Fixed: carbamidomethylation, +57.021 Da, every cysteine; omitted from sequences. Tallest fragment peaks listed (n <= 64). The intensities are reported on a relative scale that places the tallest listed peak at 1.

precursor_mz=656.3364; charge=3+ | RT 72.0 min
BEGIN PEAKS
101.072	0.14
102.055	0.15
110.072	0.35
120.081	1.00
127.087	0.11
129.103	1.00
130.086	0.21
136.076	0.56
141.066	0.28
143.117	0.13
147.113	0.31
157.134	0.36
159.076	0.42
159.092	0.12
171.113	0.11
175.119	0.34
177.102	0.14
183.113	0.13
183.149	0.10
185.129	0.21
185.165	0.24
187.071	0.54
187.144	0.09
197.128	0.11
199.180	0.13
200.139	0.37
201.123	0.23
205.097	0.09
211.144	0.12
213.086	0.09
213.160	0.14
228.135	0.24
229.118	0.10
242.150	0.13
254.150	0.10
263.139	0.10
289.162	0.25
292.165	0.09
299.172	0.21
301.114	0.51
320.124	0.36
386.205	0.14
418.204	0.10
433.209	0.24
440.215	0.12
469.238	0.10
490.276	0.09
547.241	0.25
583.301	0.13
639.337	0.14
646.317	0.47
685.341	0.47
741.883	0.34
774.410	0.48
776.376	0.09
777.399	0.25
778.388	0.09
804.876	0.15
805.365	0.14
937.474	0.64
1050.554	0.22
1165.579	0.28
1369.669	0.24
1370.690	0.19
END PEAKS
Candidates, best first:
- GENLAIGFDIYKVEENR [99%]
Modified residues: none
Chemical formula: C87H135N23O29
Mass error: +3.9 ppm
Intensity explained: 68%
Bond coverage: 14 of 16
Species: Homo sapiens
Measured neutral mass: 1965.987 Da
Stretches of unproven order: G1-E2, G7-F8
Labelled peaks:
BEGIN PEAKS
101.072	0.14 <none>
102.055	0.15 <immonium E>
110.072	0.35 <none>
120.081	1.00 <immonium F>
127.087	0.11 <none>
129.103	1.00 <none>
130.086	0.21 <none>
136.076	0.56 <immonium Y>
141.066	0.28 <none>
143.117	0.13 <int. IG-CO>
147.113	0.31 <none>
157.134	0.36 <int. LA-CO>
159.076	0.42 <a2>
159.092	0.12 <none>
171.113	0.11 <int. IG>
175.119	0.34 <y1>
177.102	0.14 <int. GF-CO>
183.113	0.13 <none>
183.149	0.10 <none>
185.129	0.21 <int. LA>
185.165	0.24 <none>
187.071	0.54 <b2>
187.144	0.09 <none>
197.128	0.11 <none>
199.180	0.13 <none>
200.139	0.37 <int. NL-CO>
201.123	0.23 <int. DI-CO>
205.097	0.09 <int. GF>
211.144	0.12 <none>
213.086	0.09 <none>
213.160	0.14 <none>
228.135	0.24 <int. NL>
229.118	0.10 <int. DI>
242.150	0.13 <int. AIG>
254.150	0.10 <none>
263.139	0.10 <none>
289.162	0.25 <y2>
292.165	0.09 <int. YK>
299.172	0.21 <int. NLA>
301.114	0.51 <b3>
320.124	0.36 <int. GFD>
386.205	0.14 <none>
418.204	0.10 <y3>
433.209	0.24 <int. IGFD>
440.215	0.12 <none>
469.238	0.10 <y7^2>
490.276	0.09 <none>
547.241	0.25 <y4>
583.301	0.13 <y9^2>
639.337	0.14 <none>
646.317	0.47 <y5>
685.341	0.47 <y11^2>
741.883	0.34 <y12^2>
774.410	0.48 <y6>
776.376	0.09 <none>
777.399	0.25 <y13^2>
778.388	0.09 <none>
804.876	0.15 <none>
805.365	0.14 <none>
937.474	0.64 <y7>
1050.554	0.22 <y8>
1165.579	0.28 <y9>
1369.669	0.24 <y11>
1370.690	0.19 <none>
END PEAKS

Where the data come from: organism=Homo sapiens. Digestion protease: trypsin. Ion dissociation was performed by HCD.